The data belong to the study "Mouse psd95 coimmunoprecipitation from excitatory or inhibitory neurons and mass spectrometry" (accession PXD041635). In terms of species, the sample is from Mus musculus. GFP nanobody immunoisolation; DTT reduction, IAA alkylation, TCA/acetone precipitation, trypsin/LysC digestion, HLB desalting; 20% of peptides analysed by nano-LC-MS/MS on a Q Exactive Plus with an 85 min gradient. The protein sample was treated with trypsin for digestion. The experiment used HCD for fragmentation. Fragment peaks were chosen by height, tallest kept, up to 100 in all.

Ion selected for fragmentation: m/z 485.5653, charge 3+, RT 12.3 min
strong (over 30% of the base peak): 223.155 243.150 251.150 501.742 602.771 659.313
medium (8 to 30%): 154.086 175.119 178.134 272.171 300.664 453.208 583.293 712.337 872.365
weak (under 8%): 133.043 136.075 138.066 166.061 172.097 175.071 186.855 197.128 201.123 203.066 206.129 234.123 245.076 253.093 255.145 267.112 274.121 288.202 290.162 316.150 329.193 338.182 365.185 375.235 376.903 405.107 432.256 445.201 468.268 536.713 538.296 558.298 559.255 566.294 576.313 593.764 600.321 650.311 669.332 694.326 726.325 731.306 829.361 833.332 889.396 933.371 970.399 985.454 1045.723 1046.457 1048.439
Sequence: HISDIC(cam)EN(deam)GRPR (0.99)
Modifications: carbamidomethylation on C6 and deamidation on N8; Calculated mass: 1453.6732 Da; Mass error: +0.6 ppm; Bond coverage: 10 of 11; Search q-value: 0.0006; Neutral mass: 1453.674 Da; Residues the ladder does not order: G9-R10
Assigned peaks: 133.043 imm C(cam), 175.071 int SD-28, 175.119 y1, 201.123 int IS, 203.066 int SD, 206.129 y3-17^2, 223.155 a2, 243.150 y4^2, 245.076 int EN(deam), 251.150 b2, 255.145 y2-17, 272.171 y2, 274.121 int IC(cam), 300.664 y5^2, 316.150 int ISD, 338.182 b3, 365.185 y6^2, 405.107 int C(cam)EN(deam), 445.201 y7^2, 453.208 b4, 468.268 y4-17, 501.742 y8^2, 538.296 a5, 559.255 y9^2, 566.294 b5, 583.293 y5-17, 593.764 y10-18^2, 600.321 y5, 602.771 y10^2, 650.311 y11-18^2, 659.313 y11^2, 712.337 y6-17, 726.325 b6, 872.365 y7-17, 889.396 y7, 970.399 b8, 985.454 y8-17